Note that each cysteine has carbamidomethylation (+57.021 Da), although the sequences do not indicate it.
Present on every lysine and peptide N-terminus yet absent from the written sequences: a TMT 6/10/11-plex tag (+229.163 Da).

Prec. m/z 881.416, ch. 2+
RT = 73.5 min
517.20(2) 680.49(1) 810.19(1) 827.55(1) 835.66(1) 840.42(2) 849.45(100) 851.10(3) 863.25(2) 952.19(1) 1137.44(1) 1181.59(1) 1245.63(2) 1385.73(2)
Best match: M(ox)FTGQGSQYPGMGR
ID confidence: 90%
PTMs: oxidation on M1 | Molecular formula: C72[13C]4H117N20[15N]O23S2 | Matched intensity: 86% | Backbone bonds with an ion: 1 of 13 | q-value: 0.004 | Neutral mass: 1760.817 Da | Specificity: one end was not made by the enzyme | Residues whose order the peaks leave open: M1-Y9, P10-R14
Annotated peaks:
517.20(2)[y5] 680.49(1)[unknown] 810.19(1)[unknown] 827.55(1)[unknown] 835.66(1)[unknown] 840.42(2)[unknown] 849.45(100)[b6-H2O] 851.10(3)[unknown] 863.25(2)[unknown] 952.19(1)[unknown] 1137.44(1)[unknown] 1181.59(1)[unknown] 1245.63(2)[b9] 1385.73(2)[unknown]

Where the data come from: The origin of the sample is Paratrimastix pyriformis. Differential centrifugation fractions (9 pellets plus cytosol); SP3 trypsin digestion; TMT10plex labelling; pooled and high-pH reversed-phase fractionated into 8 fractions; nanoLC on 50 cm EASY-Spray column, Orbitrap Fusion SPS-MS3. Conditions of this sample: material: cells; tmt channels: differential centrifugation subcellular fractions (LOPIT). Proteolysis: trypsin. Mass spectrometer: Orbitrap Fusion. Fragmentation method: CID. The fragment scans are low resolution (about ±0.5 m/z).